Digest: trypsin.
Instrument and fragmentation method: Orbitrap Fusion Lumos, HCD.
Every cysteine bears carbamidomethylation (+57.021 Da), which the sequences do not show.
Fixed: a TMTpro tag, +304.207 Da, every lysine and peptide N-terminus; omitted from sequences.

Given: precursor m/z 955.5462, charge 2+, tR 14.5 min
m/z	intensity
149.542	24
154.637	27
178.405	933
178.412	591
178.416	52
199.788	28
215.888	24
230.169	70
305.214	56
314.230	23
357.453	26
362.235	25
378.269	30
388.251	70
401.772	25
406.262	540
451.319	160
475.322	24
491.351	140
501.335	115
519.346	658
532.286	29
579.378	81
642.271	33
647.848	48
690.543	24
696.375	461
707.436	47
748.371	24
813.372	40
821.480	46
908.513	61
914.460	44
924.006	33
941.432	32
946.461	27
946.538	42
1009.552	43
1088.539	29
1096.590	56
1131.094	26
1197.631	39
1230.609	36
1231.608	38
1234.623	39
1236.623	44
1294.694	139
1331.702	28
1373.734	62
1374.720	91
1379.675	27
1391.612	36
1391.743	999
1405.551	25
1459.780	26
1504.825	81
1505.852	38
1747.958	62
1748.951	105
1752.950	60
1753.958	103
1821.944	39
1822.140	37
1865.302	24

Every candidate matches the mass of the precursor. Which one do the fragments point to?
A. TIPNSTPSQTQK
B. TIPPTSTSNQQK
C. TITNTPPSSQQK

Option: B; peptide: TIPPTSTSNQQK. b and y ions matched: 11 for A, 17 for B and 10 for C.

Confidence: firm, 99%
Ions assigned: intact tag 305.214 | a1 378.269 | b1 406.262 | y1 451.319 | a2 491.351 | b2-H2O 501.335 | b2 519.346 | y2 579.378 | y9²⁺ 647.848 | y10²⁺ 696.375 | y3 707.436 | y4 821.480 | y5 908.513 | precursor-H2O²⁺ 946.538 | y6 1009.552 | y7 1096.590 | y8 1197.631 | y9 1294.694 | b10 1331.702 | y10-H2O 1373.734 | y10-NH3 1374.720 | y10 1391.743 | b11 1459.780 | y11 1504.825